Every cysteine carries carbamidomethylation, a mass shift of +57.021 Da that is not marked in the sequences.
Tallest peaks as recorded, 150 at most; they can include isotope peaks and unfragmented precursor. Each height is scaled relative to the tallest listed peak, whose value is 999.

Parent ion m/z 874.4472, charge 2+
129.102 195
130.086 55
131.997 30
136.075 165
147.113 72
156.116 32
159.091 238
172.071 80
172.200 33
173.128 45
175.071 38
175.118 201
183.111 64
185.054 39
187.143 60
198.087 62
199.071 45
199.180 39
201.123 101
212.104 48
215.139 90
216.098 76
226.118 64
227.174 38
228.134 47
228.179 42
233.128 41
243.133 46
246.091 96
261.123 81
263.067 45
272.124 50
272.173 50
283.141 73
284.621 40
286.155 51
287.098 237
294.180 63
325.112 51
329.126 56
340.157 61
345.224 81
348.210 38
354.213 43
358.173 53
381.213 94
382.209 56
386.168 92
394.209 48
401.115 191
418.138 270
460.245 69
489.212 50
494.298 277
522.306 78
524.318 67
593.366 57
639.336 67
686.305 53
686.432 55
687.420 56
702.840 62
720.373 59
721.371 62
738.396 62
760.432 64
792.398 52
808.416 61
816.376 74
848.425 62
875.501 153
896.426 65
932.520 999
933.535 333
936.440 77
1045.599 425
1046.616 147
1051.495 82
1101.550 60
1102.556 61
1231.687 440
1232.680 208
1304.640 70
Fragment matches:
- y1, 147.113
- y2, 294.180
- y3, 381.213
- y4, 494.298
- y5, 593.366
- y9, 932.520
- y10, 1045.599
- y11, 1231.687
- b2, 246.091
- b4, 418.138
- b7, 816.376
- y1-H2O, 129.102
- y1-NH3, 130.086
- y7-H2O, 760.432
- b4-NH3, 401.115
- int NG, 172.071
- int LS-CO, 173.128
- int LS-H2O, 183.111
- int LS, 201.123
- int PN, 212.104
- int GDV, 272.124
- int PNA, 283.141
- int VW, 286.155
- int NGD, 287.098
- int LGPN, 382.209
- int NGDV, 386.168
- W immonium, 159.091
- y11 13C, 1232.680
Peptide call: MNGDVWLGPNAVLSFK
Estimated probability: 0.99
Modified residues: none | Chemical formula: C80H122N20O22S | Theoretical neutral mass: 1746.8763 Da | Matched intensity: 55% | Bonds covered: 10 of 15 | Source protein: L-2-hydroxyglutarate dehydrogenase, mitochondrial (MEDL_41068, A0A8S3TBA5) | Observed mass: 1746.880 Da

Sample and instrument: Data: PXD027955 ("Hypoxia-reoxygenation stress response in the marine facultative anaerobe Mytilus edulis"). organism=Mytilus edulis. Sample conditions: material: digestive gland mitochondria; extract: phosphoprotein enrichment; treatment: hypoxia-reoxygenation (10 min anoxia, 15 min reoxygenation). The protease here was trypsin. Mass spectrometer used: Q Exactive.